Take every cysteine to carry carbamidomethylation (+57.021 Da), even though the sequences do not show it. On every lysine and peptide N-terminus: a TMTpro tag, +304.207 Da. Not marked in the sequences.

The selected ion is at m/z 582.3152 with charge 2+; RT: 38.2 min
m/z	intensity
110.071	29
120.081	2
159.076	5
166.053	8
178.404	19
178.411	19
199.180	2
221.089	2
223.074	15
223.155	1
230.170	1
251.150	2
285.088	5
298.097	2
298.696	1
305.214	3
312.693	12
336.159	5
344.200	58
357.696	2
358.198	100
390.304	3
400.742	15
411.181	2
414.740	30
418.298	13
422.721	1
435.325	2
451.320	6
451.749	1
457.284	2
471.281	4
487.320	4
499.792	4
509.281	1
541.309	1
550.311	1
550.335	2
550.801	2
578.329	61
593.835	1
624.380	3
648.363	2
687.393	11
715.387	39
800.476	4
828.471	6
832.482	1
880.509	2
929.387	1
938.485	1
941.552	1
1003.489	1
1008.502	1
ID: LCHLLGM[+15.9949]
Certainty: almost certain
Molecular formula: C44[13C]7H87N11[15N]2O13S2 | Calculated mass: 1162.6163 Da | Precursor error: -0.4 ppm | Explained intensity: 48% | Cleavages seen: 6 of 6 | Observed mass: 1162.616 Da | Peptide ends: one end was not made by the enzyme
Identified fragments:
110.071	29	Imm-H
120.081	2	?
159.076	5	y2-CH4SO
166.053	8	y1
178.404	19	?
178.411	19	?
199.180	2	?
221.089	2	?
223.074	15	y2
223.155	1	internal-HL-CO
230.170	1	?
251.150	2	internal-HL
285.088	5	?
298.097	2	internal-CH
298.696	1	?
305.214	3	tag ion
312.693	12	?
336.159	5	y3
344.200	58	?
357.696	2	?
358.198	100	?
390.304	3	a1
400.742	15	?
411.181	2	internal-CHL
414.740	30	b4++
418.298	13	b1
422.721	1	?
435.325	2	?
451.320	6	?
451.749	1	?
457.284	2	?
471.281	4	b5++
487.320	4	?
499.792	4	b6++
509.281	1	?
541.309	1	?
550.311	1	?
550.335	2	a2
550.801	2	?
578.329	61	b2
593.835	1	?
624.380	3	?
648.363	2	?
687.393	11	a3
715.387	39	b3
800.476	4	a4
828.471	6	b4
832.482	1	?
880.509	2	?
929.387	1	?
938.485	1	?
941.552	1	b5
1003.489	1	?
1008.502	1	?

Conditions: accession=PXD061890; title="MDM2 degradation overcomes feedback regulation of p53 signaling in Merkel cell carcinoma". In terms of species, the sample is from Homo sapiens. The enzyme used for digestion was trypsin. Recorded with HCD fragmentation (instrument: Orbitrap Fusion Lumos).